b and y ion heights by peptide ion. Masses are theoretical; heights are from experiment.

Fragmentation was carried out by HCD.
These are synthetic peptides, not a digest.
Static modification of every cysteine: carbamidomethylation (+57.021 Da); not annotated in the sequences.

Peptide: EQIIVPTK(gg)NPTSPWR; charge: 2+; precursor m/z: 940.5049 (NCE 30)
1622.901 <2> "y13"
1509.817 <8> "y12"
1396.733 <20> "y11"
1297.665 <100> "y10"
1200.612 <2> "y9"
1099.564 <2> "y8"
857.426 <5> "y7"
743.383 <8> "y6"
698.870 <8> "y11++"
649.336 <24> "y10++"
583.345 <3> "b5"
550.286 <1> "y8++"
545.283 <2> "y4"
484.277 <16> "b4"
458.251 <4> "y3"
371.193 <28> "b3"
258.108 <23> "b2"
175.119 <1> "y1"

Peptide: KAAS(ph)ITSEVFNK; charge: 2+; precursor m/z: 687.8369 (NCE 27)
1246.572 <29> "y11"
1228.561 <20> "b11"
1114.518 <30> "b10"
967.450 <54> "b9"
937.499 <46> "y8"
868.381 <27> "b8"
824.415 <84> "y7"
723.367 <20> "y6"
636.335 <18> "y5"
507.293 <32> "y4"
408.224 <71> "y3"
271.176 <23> "b3"
261.156 <100> "y2"
200.139 <36> "b2"
147.113 <64> "y1"

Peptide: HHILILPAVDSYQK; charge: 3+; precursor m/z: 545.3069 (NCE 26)
1020.536 <2> "y9"
907.452 <70> "y8"
895.551 <3> "b8"
810.399 <15> "y7"
739.362 <18> "y6"
727.461 <38> "b6"
640.294 <12> "y5"
614.377 <72> "b5"
525.267 <7> "y4"
510.772 <7> "y9++"
501.293 <23> "b4"
454.230 <100> "y8++"
448.279 <3> "b8++"
438.235 <1> "y3"
412.761 <6> "b7++"
388.209 <6> "b3"
364.234 <9> "b6++"
307.692 <8> "b5++"
275.171 <1> "y2"
275.125 <7> "b2"
251.150 <3> "b4++"
147.113 <2> "y1"

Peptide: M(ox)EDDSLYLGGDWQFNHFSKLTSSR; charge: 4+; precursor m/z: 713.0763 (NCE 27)
1323.680 <2> "y11"
1212.473 <1> "b11"
1176.612 <2> "y10"
1072.021 <6> "y18++"
1062.569 <2> "y9"
990.490 <26> "y17++"
933.948 <100> "y16++"
905.437 <19> "y15++"
876.926 <7> "y14++"
870.319 <23> "b7"
858.407 <2> "y22+++"
819.413 <17> "y13++"
778.442 <3> "y7"
752.711 <1> "y19+++"
726.373 <10> "y12++"
715.017 <6> "y18+++"
707.255 <20> "b6"
691.410 <1> "y6"
662.344 <12> "y11++"
660.662 <20> "y17+++"
622.968 <20> "y16+++"
603.960 <6> "y15+++"
594.171 <6> "b5"
588.810 <3> "y10++"
584.953 <3> "y14+++"
563.315 <4> "y5"
546.611 <5> "y13+++"
531.788 <2> "y9++"
507.139 <6> "b4"
450.231 <4> "y4"
392.112 <4> "b3"
349.183 <2> "y3"
277.085 <6> "b2"
175.119 <2> "y1"

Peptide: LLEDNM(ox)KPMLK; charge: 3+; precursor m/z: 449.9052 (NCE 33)
1121.533 <4> "y9"
1088.511 <3> "b9"
992.490 <19> "y8"
877.463 <9> "y7"
763.420 <8> "y6"
617.812 <47> "y10++"
616.385 <23> "y5"
585.288 <1> "b5"
561.270 <52> "y9++"
496.749 <32> "y8++"
488.290 <100> "y4"
479.239 <1> "b8++"
439.235 <22> "y7++"
430.713 <6> "b7++"
391.237 <12> "y3"
382.214 <4> "y6++"
356.218 <1> "b3"
260.197 <38> "y2"
227.175 <24> "b2"
147.113 <72> "y1"